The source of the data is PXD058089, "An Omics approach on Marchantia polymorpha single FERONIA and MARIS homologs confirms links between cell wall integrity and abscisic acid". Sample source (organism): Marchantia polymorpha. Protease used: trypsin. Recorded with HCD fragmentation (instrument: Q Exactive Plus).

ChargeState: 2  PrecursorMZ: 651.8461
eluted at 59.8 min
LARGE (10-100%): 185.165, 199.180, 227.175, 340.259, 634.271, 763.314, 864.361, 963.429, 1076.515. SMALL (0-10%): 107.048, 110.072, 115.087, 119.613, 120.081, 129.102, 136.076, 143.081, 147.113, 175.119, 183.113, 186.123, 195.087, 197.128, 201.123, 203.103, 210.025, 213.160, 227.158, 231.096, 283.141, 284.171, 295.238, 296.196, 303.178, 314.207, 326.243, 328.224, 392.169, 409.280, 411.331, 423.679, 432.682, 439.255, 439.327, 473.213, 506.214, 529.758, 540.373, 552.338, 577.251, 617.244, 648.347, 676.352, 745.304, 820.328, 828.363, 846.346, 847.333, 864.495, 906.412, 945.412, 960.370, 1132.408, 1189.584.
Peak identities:
y1+ +R 175.119
y3+ +GC(cam) 392.169
y4+ +N 506.214
y5+ +A 577.251
y6+ +G 634.271
y7+ +E 763.314
y8+ +T 864.361
y8++ 432.682
y9+ +V 963.429
y10+ +L 1076.515
b2+ +LL 227.175
b3+ +L 340.259
b4+ +V 439.327
b5+ +T 540.373
y6-NH3+ 617.244
y7-H2O+ 745.304
y8-H2O+ 846.346
y8-NH3+ 847.333
y8-H2O++ 423.679
y9-H2O+ 945.412
y9-H2O++ 473.213
y10-H2O++ 529.758
a2+ 199.180
a4+ 411.331
int(VT-H2O) 183.113
int(LV-CO) 185.165
int(VT) 201.123
int(TE-CO) 203.103
int(LV) 213.160
int(TE) 231.096
int(LVT-H2O) 296.196
int(LVT) 314.207
int(LLV) 326.243
Match: LLLVTEGANGC(cam)R (0.99)
Modifications: carbamidomethylation on C11
Molecular formula: C54H95N17O18S
Calculated mass: 1301.6762 Da
Matched intensity: 87%
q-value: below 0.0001
Measured neutral mass: 1301.678 Da